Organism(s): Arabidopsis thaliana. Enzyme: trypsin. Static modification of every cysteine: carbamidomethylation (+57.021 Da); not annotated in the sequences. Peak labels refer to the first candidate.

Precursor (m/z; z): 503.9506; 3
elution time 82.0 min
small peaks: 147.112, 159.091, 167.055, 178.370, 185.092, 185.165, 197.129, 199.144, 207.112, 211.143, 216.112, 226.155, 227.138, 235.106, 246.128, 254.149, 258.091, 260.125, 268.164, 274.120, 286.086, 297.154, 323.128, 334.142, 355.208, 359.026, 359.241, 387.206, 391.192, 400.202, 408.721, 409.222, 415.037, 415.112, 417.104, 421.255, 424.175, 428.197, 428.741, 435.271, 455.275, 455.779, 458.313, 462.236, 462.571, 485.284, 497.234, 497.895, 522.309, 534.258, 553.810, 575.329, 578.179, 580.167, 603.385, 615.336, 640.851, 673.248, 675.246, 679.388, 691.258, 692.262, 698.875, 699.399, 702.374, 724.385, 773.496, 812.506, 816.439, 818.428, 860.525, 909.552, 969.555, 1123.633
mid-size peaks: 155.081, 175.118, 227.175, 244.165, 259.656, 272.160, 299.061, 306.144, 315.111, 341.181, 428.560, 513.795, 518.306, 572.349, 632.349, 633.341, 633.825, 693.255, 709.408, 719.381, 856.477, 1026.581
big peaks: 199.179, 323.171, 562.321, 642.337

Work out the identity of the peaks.
mz,ion
175.12,y1
359.24,y3
572.35,y5
709.41,y6
355.21,y6++
856.48,y7
428.74,y7++
969.56,y8
485.28,y8++
1026.58,y9
513.80,y9++
1123.63,y10
562.32,y10++
642.34,y11++
428.56,y11+++
698.88,y12++
227.18,b2
387.21,b3
553.81,y10-NH3++
633.83,y11-NH3++
199.18,a2
155.08,PG internal
246.13,LC-CO internal
258.09,CP internal
268.16,PGI internal
274.12,LC internal
315.11,CPG internal
428.20,LCPG internal

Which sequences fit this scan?
LLCPGIFHNVALR
Assignment confidence: 0.99